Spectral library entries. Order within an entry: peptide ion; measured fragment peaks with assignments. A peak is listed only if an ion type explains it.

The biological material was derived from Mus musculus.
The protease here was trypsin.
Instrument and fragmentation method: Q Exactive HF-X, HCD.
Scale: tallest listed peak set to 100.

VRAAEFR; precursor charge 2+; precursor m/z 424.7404
(72.081,40) (immonium V);(84.045,4) (immonium E-H2O);(102.055,9) (immonium E);(112.087,16) (immonium R-NH3);(120.081,26) (immonium F);
(158.092,26) (y1-NH3);(175.119,57) (y1);(239.150,36) (b2-NH3);(256.175,12) (b2);(305.160,12) (y2-NH3);
(310.185,4) (b3-NH3);(322.187,100) (y2);(366.692,10) (y6-NH3^2);(375.206,8) (y6^2);(398.251,8) (b4);
(416.229,6) (prec-NH3^2);(499.300,22) (a5);(522.269,5) (y4);(527.294,58) (b5);(593.303,25) (y5);
(674.358,6) (b6);(732.383,4) (y6-NH3)
Confidence: confident, 99%

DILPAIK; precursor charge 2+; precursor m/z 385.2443
(70.066,15) (immonium P);(84.081,5) (immonium K-NH3);(86.097,100) (immonium L/I);(129.102,44) (y1-H2O);(201.123,39) (a2);
(211.107,6) (b2-H2O);(214.647,19) (y4^2);(229.117,9) (b2);(260.196,26) (y2);(271.189,6) (y5^2);
(331.232,10) (y3);(428.286,39) (y4);(541.372,6) (y5)
Confidence: fairly confident, 85%

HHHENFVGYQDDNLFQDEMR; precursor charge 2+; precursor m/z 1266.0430
(175.118,17) (y1);(247.130,12) (a2);(275.125,100) (b2);(306.160,20) (y2);(394.173,58) (b3-H2O);
(412.181,13) (b3);(435.201,42) (y3);(541.224,16) (b4);(655.263,12) (b5);(678.285,13) (y5);
(802.335,17) (b6);(825.348,15) (y6);(901.405,39) (b7);(1052.482,66) (y8);(1120.470,22) (y18-NH3^2);
(1128.990,65) (y18^2);(1167.507,43) (y9);(1197.517,53) (y19^2);(1257.039,34) (prec-H2O^2);(1257.539,72) (prec-NH3^2);
(1282.532,15) (y10);(1364.578,17) (b11);(1410.603,14) (y11);(1479.598,20) (b12);(1573.676,13) (y12);
(1630.678,70) (y13);(1729.747,28) (y14);(1876.826,18) (y15);(1990.858,36) (y16);(2119.906,29) (y17)
Confidence: confident, 99%